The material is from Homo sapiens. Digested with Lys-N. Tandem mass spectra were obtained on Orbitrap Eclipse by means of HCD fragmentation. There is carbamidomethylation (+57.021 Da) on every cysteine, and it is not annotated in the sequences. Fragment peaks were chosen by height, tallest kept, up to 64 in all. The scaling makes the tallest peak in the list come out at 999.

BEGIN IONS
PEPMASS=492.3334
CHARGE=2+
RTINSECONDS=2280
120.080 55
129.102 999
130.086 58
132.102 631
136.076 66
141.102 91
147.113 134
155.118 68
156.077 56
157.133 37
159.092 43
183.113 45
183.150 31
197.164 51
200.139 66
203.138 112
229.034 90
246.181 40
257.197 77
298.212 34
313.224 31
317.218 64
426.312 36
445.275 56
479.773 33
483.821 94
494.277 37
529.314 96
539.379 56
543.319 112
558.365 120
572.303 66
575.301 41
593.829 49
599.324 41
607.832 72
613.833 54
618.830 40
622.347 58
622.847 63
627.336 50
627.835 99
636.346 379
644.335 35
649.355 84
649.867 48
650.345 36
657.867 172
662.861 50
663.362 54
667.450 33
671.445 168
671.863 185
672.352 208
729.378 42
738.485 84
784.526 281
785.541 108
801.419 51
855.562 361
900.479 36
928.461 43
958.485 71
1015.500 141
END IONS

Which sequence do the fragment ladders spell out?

Precursor at m/z 492.3334 and 2+, hence neutral mass 982.652 Da.

The y ions, taken from the C-terminus, build up from water plus a proton (19.018):
y1 147.113: +128.095 = K
y2 246.181: +99.068 = V
y3 317.218: +71.037 = A
y4 445.275: +128.057 = Q
y5 558.365: +113.090 = L/I
y6 671.445: +113.080 = L/I
y7 784.526: +113.081 = L/I
y8 855.562: +71.036 = A
Last y -> MH+ (whole peptide): 128.10 = K

The b-ion series, read from the N-terminus, with a start of 1.007 (one proton):
b2 200.139: +199.132 = a gap, perhaps A + K
b3 313.224: +113.085 = L/I
b4 426.312: +113.088 = L/I
b6 667.450: +241.138 = a gap, perhaps L/I + Q
b7 738.485: +71.035 = A
Final b -> MH+ less water: 227.16 = a gap, perhaps K + V

The peptide comes out as KALLIQAVK, calculated mass 982.654 Da. Note that the steps do not separate L from I.

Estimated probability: 0.99
Assignments:
- y1, 147.113
- y2, 246.181
- y3, 317.218
- y4, 445.275
- y5, 558.365
- y6, 671.445
- y7, 784.526
- y8, 855.562
- b2, 200.139
- b3, 313.224
- b4, 426.312
- b6, 667.450
- b7, 738.485
- y1-H2O, 129.102
- y1-NH3, 130.086
- b2-NH3, 183.113
- prec-NH3(2+), 483.821
- internal ALL, 298.212